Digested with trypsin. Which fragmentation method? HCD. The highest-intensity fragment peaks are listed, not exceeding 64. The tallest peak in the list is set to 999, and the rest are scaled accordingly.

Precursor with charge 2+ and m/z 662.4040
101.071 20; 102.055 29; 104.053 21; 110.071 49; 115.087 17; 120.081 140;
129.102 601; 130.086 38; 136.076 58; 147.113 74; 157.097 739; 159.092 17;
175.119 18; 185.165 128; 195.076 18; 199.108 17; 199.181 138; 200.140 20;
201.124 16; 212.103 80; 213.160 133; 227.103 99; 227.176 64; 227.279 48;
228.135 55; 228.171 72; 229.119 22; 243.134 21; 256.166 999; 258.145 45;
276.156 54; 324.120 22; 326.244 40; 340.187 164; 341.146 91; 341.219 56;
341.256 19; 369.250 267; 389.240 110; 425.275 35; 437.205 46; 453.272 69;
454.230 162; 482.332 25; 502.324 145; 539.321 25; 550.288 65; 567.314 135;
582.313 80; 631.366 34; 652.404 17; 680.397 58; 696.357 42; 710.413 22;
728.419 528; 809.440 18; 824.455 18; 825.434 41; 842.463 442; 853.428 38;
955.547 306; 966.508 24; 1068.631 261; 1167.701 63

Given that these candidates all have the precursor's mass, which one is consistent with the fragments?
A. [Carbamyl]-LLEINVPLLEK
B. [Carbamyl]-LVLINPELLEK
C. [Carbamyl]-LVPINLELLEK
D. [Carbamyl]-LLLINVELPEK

Option B, [Carbamyl]-LVLINPELLEK. Counting the matched b and y ions gives 6 for A, 14 for B, 9 for C and 4 for D.

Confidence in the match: high
Annotation: [(256.166, "b2+"), (157.097, "b1+"), (129.102, "a1+"), (728.419, "y6+"), (842.463, "y7+"), (955.547, "y8+"), (369.250, "b3+"), (1068.631, "y9+"), (340.187, "internal PEL"), (454.230, "internal INPE"), (502.324, "y4+"), (199.181, "internal LI-CO"), (213.160, "internal VL"), (185.165, "internal VL-CO"), (389.240, "y3+"), (227.103, "internal PE"), (341.146, "internal NPE"), (212.103, "internal NP"), (582.313, "internal PELLE"), (147.113, "y1+"), (228.171, "a2+"), (453.272, "internal PELL"), (227.176, "internal LI"), (1167.701, "y10+"), (341.219, "internal LIN"), (228.135, "internal IN"), (276.156, "y2+"), (258.145, "y2-H2O+"), (825.434, "y7-NH3+"), (326.244, "internal VLI"), (130.086, "y1-NH3+"), (631.366, "y5+"), (102.055, "imm. E"), (482.332, "b4+"), (710.413, "y6-H2O+"), (243.134, "internal EL"), (200.140, "internal IN-CO"), (341.256, "a3+"), (824.455, "y7-H2O+"), (199.108, "internal PE-CO")]